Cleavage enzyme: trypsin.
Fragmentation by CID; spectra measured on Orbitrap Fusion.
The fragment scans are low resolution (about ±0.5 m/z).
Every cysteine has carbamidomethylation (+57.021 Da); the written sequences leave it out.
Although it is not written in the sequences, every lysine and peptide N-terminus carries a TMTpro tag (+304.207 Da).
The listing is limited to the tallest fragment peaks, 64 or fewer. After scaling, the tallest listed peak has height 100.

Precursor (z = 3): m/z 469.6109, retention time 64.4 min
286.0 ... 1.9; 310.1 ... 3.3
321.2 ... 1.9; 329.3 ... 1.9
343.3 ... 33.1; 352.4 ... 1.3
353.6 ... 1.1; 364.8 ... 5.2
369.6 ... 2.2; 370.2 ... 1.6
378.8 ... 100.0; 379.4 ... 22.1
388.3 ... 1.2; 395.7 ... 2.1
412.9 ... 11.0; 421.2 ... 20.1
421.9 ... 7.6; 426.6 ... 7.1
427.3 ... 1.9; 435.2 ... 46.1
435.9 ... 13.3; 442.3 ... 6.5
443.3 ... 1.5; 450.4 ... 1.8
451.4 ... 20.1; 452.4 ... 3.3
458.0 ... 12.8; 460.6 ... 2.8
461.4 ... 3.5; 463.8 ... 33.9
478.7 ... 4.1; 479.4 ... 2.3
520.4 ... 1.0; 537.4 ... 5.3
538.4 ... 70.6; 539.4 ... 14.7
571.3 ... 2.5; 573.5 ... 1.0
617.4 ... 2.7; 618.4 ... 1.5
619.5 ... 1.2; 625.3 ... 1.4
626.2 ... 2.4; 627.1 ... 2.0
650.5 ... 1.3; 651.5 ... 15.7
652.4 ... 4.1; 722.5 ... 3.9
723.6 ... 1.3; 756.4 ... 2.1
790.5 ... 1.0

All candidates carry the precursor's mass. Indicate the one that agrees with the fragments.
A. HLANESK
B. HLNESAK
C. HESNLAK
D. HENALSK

HENALSK, choice D.

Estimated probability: 0.99
Peak annotations:
mz,ion
343.3,b3++
378.8,b4++
435.2,b5++
442.3,b1
443.3,b1 isotope
451.4,y1
452.4,y1 isotope
463.8,p-H2O+++
538.4,y2
539.4,y2 isotope
571.3,b2
651.5,y3
652.4,y3 isotope
722.5,y4
723.6,y4 isotope
756.4,b4